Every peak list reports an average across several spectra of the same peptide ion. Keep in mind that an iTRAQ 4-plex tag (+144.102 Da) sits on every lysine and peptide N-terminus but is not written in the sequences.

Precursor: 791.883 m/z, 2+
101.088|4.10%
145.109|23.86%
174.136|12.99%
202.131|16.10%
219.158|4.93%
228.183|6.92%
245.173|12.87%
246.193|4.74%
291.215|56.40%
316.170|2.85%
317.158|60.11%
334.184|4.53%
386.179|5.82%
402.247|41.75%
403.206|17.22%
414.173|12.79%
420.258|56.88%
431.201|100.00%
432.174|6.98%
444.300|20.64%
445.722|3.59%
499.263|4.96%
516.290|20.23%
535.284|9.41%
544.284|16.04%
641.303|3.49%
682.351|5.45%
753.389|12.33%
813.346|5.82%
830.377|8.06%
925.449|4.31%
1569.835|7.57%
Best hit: GDNINGDAFDEK (prob. 99%)
PTMs: only the fixed ones | Chemical formula: C61[13C]6H103N17[15N]2O25 | Calculated monoisotopic mass: 1581.7514 Da | Cleavages seen: 9 of 11 | Residues whose order the peaks leave open: N5-D7
Annotated peaks:
101.088|4.10% ?
145.109|23.86% whole tag
174.136|12.99% a1
202.131|16.10% b1
219.158|4.93% ?
228.183|6.92% ?
245.173|12.87% ?
246.193|4.74% ?
291.215|56.40% y1
316.170|2.85% ?
317.158|60.11% b2
334.184|4.53% ?
386.179|5.82% ?
402.247|41.75% y2-H2O
403.206|17.22% a3
414.173|12.79% b3-NH3
420.258|56.88% y2
431.201|100.00% b3
432.174|6.98% ?
444.300|20.64% ?
445.722|3.59% ?
499.263|4.96% ?
516.290|20.23% a4
535.284|9.41% y3
544.284|16.04% b4
641.303|3.49% b5-NH3
682.351|5.45% y4
753.389|12.33% y5
813.346|5.82% b7-NH3
830.377|8.06% b7
925.449|4.31% ?
1569.835|7.57% ?

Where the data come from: The specimen is from Arabidopsis thaliana. The fragments were produced by HCD.